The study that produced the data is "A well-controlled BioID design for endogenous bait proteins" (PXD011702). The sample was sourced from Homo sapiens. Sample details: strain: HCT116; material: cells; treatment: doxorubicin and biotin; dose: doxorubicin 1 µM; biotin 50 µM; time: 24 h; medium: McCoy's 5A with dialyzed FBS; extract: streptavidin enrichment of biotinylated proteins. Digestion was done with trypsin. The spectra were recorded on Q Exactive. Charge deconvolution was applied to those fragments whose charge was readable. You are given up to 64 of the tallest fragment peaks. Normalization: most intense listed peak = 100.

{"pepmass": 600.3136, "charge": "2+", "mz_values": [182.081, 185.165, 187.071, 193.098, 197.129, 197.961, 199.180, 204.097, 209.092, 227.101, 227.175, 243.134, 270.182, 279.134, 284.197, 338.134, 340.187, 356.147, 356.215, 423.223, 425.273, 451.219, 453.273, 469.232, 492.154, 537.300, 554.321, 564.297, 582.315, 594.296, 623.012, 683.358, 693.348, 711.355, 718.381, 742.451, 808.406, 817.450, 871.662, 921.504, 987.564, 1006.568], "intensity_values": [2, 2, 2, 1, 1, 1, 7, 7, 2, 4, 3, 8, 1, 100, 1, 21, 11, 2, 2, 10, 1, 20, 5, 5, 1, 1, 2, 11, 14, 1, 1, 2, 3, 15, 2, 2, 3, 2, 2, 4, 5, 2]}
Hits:
#1 EPELLEPIPY, probability 99%
Chemical formula: C57H86N10O18; Theoretical neutral mass: 1198.6122 Da; Mass error: +0.4 ppm; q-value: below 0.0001; From protein: Large ribosomal subunit protein eL21 (RPL21, P46778); Precursor neutral mass: 1198.613 Da; Cleavage: one end was not made by the enzyme; Residues whose order the peaks leave open: E1-P2
Peaks accounted for: [(279.134, "y2"), (338.134, "b3-H2O"), (451.219, "b4-H2O"), (711.355, "b6"), (582.315, "b5"), (564.297, "b5-H2O"), (340.187, "int. PEL"), (243.134, "int. EL"), (199.180, "int. LL-CO"), (469.232, "b4"), (453.273, "int. PELL"), (227.101, "b2"), (921.504, "b8"), (693.348, "b6-H2O"), (808.406, "b7"), (227.175, "int. LL"), (356.147, "b3"), (554.321, "a5"), (683.358, "a6"), (209.092, "b2-H2O"), (182.081, "y1"), (356.215, "int. ELL")]